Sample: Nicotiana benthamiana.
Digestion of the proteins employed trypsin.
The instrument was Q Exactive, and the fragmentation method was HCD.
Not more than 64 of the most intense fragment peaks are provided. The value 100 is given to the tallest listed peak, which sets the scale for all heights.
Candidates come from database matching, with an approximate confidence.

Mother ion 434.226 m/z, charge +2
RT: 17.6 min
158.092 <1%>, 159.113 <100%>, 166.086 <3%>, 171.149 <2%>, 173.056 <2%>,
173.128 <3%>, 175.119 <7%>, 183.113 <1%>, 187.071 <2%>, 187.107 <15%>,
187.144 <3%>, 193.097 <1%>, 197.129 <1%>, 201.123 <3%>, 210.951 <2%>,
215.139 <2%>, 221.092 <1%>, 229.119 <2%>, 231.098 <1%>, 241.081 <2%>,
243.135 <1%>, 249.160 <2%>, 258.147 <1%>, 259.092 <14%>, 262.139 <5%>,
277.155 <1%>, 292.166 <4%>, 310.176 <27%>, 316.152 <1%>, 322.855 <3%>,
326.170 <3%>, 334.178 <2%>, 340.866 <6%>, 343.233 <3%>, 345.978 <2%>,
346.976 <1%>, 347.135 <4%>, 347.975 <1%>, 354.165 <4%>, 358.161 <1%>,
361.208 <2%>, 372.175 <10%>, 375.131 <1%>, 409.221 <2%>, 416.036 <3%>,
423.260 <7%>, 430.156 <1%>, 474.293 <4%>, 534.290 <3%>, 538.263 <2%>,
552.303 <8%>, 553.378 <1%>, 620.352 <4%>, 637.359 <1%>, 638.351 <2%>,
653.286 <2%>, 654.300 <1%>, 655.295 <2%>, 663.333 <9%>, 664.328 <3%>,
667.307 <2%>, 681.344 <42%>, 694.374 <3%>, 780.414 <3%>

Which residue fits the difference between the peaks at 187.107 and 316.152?
With a residue mass of 129.043, glutamate (E) matches the gap of 129.045.

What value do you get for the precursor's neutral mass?
The neutral mass is 866.437 Da, from (m/z − 1.00728) × 2.

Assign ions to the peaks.
a2 (159.113), b2 (187.107), int VE-CO (201.123), int EI-CO (215.139), int VE (229.119), int EE-CO (231.098), int EE-H2O (241.081), int EI (243.135), int IY-CO (249.160), int EE (259.092), int IY (277.155), y2-H2O (292.166), y2 (310.176), b3 (316.152), int EEI-H2O (354.165), int VEE (358.161), int EEI (372.175), y3 (423.260), y4-H2O (534.290), y4 (552.303), y5-H2O (663.333), y5 (681.344), y6 (780.414)

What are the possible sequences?
SVEEIYK (99%)

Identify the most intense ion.
That's a2 at m/z 159.113, in other words the first 2 residues (SV), charge 1+, minus CO.

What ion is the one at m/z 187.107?
The signal at m/z 187.107 is annotated b2: the first 2 residues (SV), charge 1+.

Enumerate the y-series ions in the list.
y2, y3, y4, y5 and y6.

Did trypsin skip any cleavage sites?
Count: 0.